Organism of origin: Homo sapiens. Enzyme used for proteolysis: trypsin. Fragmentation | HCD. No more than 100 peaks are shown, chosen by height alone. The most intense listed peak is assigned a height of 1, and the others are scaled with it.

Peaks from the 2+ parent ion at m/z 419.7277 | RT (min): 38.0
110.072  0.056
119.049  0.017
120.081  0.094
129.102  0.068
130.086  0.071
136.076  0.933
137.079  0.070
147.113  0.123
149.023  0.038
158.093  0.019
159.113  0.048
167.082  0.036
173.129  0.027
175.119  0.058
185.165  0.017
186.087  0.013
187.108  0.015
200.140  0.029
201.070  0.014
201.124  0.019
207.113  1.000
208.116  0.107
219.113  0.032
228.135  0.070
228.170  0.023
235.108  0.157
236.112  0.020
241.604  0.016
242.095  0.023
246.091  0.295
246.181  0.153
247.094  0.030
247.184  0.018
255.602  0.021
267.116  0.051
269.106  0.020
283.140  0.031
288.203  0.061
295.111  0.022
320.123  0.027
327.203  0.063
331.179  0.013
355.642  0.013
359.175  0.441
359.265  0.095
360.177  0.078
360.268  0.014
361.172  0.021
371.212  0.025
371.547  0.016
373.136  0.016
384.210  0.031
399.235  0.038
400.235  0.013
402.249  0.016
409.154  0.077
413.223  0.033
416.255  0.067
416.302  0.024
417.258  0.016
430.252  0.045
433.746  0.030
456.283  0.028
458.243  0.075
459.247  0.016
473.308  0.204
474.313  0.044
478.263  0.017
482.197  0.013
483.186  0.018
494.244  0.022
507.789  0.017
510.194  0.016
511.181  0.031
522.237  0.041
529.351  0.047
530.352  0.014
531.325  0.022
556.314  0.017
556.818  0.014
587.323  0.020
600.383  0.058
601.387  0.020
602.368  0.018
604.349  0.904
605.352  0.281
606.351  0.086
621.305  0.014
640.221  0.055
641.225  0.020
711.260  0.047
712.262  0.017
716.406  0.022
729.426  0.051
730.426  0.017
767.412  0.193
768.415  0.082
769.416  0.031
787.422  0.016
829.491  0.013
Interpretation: AYMNLVK - 99%
Elemental formula: C38H63N9O10S
Monoisotopic mass: 837.4419 Da
Explained intensity: 78%
Bonds covered: 6 of 6
Protein: Mediator of RNA polymerase II transcription subunit 12-like protein (MED12L, Q86YW9)
Residues: 1598-1604
Protein's organism: Homo sapiens
Precursor neutral mass: 837.441 Da
Order taken from the database: none
Identified fragments: {"129.102": "y1-H2O", "130.086": "y1-NH3", "136.076": "imm. Y", "137.079": "imm. Y isotope", "147.113": "y1", "200.140": "internal NL-CO", "207.113": "a2", "208.116": "a2 isotope", "228.135": "internal NL", "228.170": "y2-H2O", "235.108": "b2", "236.112": "b2 isotope", "246.091": "internal MN", "246.181": "y2", "247.094": "internal MN isotope", "247.184": "y2 isotope", "267.116": "internal YM-CO", "295.111": "internal YM", "327.203": "internal NLV", "359.175": "internal MNL", "359.265": "y3", "360.177": "internal MNL isotope", "360.268": "y3 isotope", "384.210": "y6 2+", "409.154": "internal YMN", "456.283": "y4-NH3", "458.243": "internal MNLV", "459.247": "internal MNLV isotope", "473.308": "y4", "474.313": "y4 isotope", "522.237": "internal YMNL", "587.323": "y5-NH3", "604.349": "y5", "605.352": "y5 isotope", "606.351": "y5 2nd isotope", "767.412": "y6", "768.415": "y6 isotope", "769.416": "y6 2nd isotope"}